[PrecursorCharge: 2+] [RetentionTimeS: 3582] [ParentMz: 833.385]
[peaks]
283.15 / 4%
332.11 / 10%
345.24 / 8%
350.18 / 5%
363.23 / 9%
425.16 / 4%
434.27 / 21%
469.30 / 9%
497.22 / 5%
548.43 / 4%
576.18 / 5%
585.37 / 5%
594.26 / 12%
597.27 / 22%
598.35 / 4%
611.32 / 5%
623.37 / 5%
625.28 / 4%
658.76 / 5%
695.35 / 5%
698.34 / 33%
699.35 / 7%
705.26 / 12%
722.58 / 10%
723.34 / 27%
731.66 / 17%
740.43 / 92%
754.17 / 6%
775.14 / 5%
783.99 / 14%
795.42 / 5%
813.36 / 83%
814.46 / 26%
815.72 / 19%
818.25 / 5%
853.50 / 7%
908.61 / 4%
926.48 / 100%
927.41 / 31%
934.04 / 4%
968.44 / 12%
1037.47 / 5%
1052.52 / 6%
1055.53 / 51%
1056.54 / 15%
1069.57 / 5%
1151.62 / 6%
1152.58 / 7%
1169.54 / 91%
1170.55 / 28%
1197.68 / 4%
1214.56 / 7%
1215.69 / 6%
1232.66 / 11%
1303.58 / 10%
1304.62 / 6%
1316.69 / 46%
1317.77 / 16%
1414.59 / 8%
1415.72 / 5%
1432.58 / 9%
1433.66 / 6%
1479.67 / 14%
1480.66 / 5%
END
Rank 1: VSYFNELDTYAESK (very high)
Matched intensity: 88%
Backbone bonds with an ion: 12 of 13
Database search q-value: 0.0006
Fragment assignments: 363.23 -> y_3, 434.27 -> y_4, 597.27 -> y_5, 698.34 -> y_6, 813.36 -> y_7, 926.48 -> y_8, 1055.53 -> y_9, 1169.54 -> y_10, 585.37 -> y_10++, 1316.69 -> y_11, 658.76 -> y_11++, 1479.67 -> y_12, 783.99 -> y_13++, 350.18 -> b_3, 497.22 -> b_4, 611.32 -> b_5, 853.50 -> b_7, 968.44 -> b_8, 1069.57 -> b_9, 1232.66 -> b_10, 1303.58 -> b_11, 1432.58 -> b_12, 345.24 -> y_3-H2O, 795.42 -> y_7-H2O, 1037.47 -> y_9-H2O, 1151.62 -> y_10-H2O, 1152.58 -> y_10-NH3, 332.11 -> b_3-H2O, 594.26 -> b_5-NH3, 723.34 -> b_6-NH3, 1052.52 -> b_9-NH3, 1214.56 -> b_10-H2O, 1414.59 -> b_12-H2O, 469.30 -> a_4, 740.43 -> b_6 or y_12++, 598.35 -> y_5 iso1, 699.35 -> y_6 iso1, 814.46 -> y_7 iso1, 927.41 -> y_8 iso1, 1056.54 -> y_9 iso1, 1170.55 -> y_10 iso1, 1304.62 -> b_11 iso1, 1317.77 -> y_11 iso1, 1433.66 -> b_12 iso1, 1480.66 -> y_12 iso1

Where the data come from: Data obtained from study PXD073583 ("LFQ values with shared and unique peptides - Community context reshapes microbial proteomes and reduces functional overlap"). The sample: medium: YCFA medium. The proteins were cleaved with trypsin. Peptides were fragmented with CID. Fragments were measured at unit resolution, so match them within 0.5 m/z.